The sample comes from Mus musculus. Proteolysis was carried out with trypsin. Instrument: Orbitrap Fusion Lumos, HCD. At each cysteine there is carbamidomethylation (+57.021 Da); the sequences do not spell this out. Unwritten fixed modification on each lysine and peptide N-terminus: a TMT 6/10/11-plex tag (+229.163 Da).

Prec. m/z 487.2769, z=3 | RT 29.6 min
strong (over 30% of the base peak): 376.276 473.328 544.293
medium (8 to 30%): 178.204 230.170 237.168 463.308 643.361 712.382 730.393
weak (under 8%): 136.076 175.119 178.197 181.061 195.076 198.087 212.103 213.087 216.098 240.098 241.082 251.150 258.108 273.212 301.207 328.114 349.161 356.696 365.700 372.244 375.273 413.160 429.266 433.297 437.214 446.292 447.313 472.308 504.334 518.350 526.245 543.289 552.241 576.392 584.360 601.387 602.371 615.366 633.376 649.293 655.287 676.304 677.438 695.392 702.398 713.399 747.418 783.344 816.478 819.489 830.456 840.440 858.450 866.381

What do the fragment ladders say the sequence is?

The precursor's neutral mass is 1458.809 Da, given m/z 487.2769 and charge 3+.

y ions read from the C-terminal end; the starting point is water plus a proton (19.018):
y1 376.276: +357.258 = K(+229.16)
y2 473.328: +97.052 = P
y3 602.371: +129.043 = E
Between the last y ion and the whole peptide (MH+): 857.45 = an unresolved gap

b fragments, read from the N-terminus, starting with one proton (1.007):
b1 301.207: +300.200 = A with the terminal +229.16
b2 372.244: +71.037 = A
b3 429.266: +57.022 = G
b4 544.293: +115.027 = D
b5 643.361: +99.068 = V
b6 730.393: +87.032 = S
b7 858.450: +128.057 = Q
How far from the last b ion to MH+ minus water? 583.36 = an unresolved gap

Answer: the peptide is AAGDVSQEPK, with calculated mass 1458.808 Da.

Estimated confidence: 99%
Annotated peaks:
m/z 376.28: y1+
m/z 473.33: y2+
m/z 237.17: y2++
m/z 602.37: y3+
m/z 301.21: b1+
m/z 372.24: b2+
m/z 429.27: b3+
m/z 544.29: b4+
m/z 643.36: b5+
m/z 730.39: b6+
m/z 858.45: b7+
m/z 584.36: y3-H2O+
m/z 713.40: y4-NH3+
m/z 712.38: b6-H2O+
m/z 840.44: b7-H2O+
m/z 273.21: a1+
m/z 615.37: a5+
m/z 702.40: a6+
m/z 830.46: a7+
m/z 198.09: SQ-H2O internal
m/z 216.10: SQ internal
m/z 240.10: QE-H2O internal
m/z 258.11: QE internal
m/z 230.17: cleaved tag